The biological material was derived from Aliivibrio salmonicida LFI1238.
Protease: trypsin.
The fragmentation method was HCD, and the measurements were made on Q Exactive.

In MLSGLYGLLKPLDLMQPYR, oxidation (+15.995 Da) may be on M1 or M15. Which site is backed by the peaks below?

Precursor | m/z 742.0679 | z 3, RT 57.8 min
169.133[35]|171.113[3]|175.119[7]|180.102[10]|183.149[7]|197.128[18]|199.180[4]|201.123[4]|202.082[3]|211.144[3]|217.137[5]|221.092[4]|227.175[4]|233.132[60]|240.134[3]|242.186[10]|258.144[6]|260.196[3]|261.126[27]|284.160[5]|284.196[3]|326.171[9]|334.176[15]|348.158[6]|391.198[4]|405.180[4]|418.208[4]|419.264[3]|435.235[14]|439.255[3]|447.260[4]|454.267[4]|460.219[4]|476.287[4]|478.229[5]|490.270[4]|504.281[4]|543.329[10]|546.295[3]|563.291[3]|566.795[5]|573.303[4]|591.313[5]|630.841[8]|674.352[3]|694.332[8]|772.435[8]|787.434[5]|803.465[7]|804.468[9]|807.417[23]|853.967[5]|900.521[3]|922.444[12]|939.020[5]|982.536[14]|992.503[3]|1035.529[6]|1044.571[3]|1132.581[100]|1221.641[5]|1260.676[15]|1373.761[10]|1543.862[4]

Putting the modification on M1 matches b2 at 261.126, y6 at 807.417 and y9 at 1132.581; putting it on M15 does not. site: M1 | peptide: M(+15.99)LSGLYGLLKPLDLMQPYR.

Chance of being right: 0.99
Annotated peaks: 171.113: int GL; 175.119: y1; 183.149: int PL-CO; 197.128: b2-CH4SO; 199.180: int LL-CO; 201.123: int LS; 211.144: int PL; 221.092: int YG; 227.175: int LL; 233.132: a2; 240.134: int LSG-H2O; 242.186: int LK; 258.144: int LSG; 261.126: b2; 284.160: b3-CH4SO; 284.196: int GLL; 326.171: int PLD; 334.176: int GLY; 348.158: b3; 391.198: int GLYG; 405.180: b4; 418.208: y3-NH3; 435.235: y3; 439.255: int PLDL; 447.260: int LYGL; 454.267: b5-CH4SO; 563.291: y4; 566.795: y9++; 630.841: y10++; 674.352: b7-CH4SO; 694.332: y5; 772.435: y13++; 787.434: b8-CH4SO; 807.417: y6; 853.967: y14++; 900.521: b9-CH4SO; 922.444: y7; 939.020: y16++; 982.536: y17++; 1035.529: y8; 1132.581: y9; 1260.676: y10; 1373.761: y11; 1543.862: y13